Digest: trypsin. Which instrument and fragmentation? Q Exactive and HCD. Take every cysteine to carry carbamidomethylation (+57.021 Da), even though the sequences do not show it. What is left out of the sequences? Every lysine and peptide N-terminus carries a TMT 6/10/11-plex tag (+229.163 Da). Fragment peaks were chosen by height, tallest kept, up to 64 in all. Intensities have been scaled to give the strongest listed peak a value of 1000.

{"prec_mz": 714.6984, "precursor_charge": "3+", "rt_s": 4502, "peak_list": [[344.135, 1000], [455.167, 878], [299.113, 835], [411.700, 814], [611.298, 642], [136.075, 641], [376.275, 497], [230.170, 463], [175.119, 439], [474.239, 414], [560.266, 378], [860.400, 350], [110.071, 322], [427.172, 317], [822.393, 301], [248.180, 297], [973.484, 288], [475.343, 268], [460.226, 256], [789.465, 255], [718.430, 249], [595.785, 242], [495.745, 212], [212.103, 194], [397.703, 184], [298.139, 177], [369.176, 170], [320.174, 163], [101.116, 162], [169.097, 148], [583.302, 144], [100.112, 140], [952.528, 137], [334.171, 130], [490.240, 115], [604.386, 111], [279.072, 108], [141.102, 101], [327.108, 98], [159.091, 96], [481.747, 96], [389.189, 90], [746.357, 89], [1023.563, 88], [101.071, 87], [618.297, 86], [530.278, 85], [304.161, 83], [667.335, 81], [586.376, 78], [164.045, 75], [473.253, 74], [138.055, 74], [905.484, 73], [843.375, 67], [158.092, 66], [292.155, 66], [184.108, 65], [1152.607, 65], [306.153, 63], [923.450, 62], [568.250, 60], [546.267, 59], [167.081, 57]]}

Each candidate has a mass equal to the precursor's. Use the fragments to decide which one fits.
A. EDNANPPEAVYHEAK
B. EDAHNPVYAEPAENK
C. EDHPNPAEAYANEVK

C, i.e. EDHPNPAEAYANEVK. A count of matched b and y ions gives 2 for A, 2 for B and 17 for C.

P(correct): 99%
Ion assignments: 110.071 is H immonium | 136.075 is Y immonium | 141.102 is internal-PA-CO | 169.097 is internal-PA | 184.108 is internal-PN-CO | 212.103 is internal-PN | 230.170 is cleaved tag | 298.139 is internal-PAE | 306.153 is b3++ | 369.176 is internal-PAEA | 376.275 is y1+ | 411.700 is b5++ | 460.226 is b6++ | 474.239 is b2+ | 475.343 is y2+ | 495.745 is b7++ | 560.266 is b8++ | 583.302 is a3+ | 586.376 is y3-H2O+ | 595.785 is b9++ | 604.386 is y3+ | 611.298 is b3+ | 718.430 is y4+ | 789.465 is y5+ | 822.393 is b5+ | 952.528 is y6+ | 1023.563 is y7+ | 1152.607 is y8+